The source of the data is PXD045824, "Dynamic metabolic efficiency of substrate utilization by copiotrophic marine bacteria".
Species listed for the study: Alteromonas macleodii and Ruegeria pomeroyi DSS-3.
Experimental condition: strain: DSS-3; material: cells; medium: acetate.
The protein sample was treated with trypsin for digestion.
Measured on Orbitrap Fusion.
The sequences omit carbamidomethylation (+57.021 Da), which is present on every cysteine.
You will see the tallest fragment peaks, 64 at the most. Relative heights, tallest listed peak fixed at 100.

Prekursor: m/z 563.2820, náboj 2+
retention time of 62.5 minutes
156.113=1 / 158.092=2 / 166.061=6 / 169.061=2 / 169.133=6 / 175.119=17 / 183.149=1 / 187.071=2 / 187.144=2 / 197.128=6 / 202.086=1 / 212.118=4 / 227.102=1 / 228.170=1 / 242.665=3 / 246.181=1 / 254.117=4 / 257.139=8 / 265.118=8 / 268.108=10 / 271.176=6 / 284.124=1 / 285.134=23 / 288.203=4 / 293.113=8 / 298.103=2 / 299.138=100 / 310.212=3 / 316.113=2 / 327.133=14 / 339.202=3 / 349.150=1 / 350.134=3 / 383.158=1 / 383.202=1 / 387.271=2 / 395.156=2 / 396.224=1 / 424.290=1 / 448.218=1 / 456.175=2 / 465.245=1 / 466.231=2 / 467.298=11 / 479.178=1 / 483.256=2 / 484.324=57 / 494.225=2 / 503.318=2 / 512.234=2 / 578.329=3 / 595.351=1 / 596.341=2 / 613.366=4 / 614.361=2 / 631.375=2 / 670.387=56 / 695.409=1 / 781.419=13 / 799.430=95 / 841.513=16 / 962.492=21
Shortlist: {"YYEGEPVIR": "99%"}
PTMs: none
Theoretical neutral mass: 1124.5502 Da
Explained intensity: 80%
Cleavages seen: 8 of 8
Observed mass: 1124.549 Da
Order taken from the database: none
Peaks accounted for: 299.138 (a2), 799.430 (y7), 484.324 (y4), 670.387 (y6), 962.492 (y8), 175.119 (y1), 327.133 (b2), 781.419 (y7-H2O), 467.298 (y4-NH3), 265.118 (internal YE-CO), 293.113 (internal YE), 271.176 (y2-NH3), 197.128 (internal PV), 169.133 (internal PV-CO), 613.366 (y5), 288.203 (y2), 350.134 (internal YEG), 242.665 (y4^2), 310.212 (internal PVI), 316.113 (internal EGE), 596.341 (y5-NH3), 298.103 (internal EGE-H2O), 187.071 (internal EG), 387.271 (y3), 158.092 (y1-NH3), 169.061 (internal EG-H2O), 456.175 (b3), 227.102 (internal EP), 284.124 (internal GEP), 479.178 (internal YEGE), 595.351 (y5-H2O)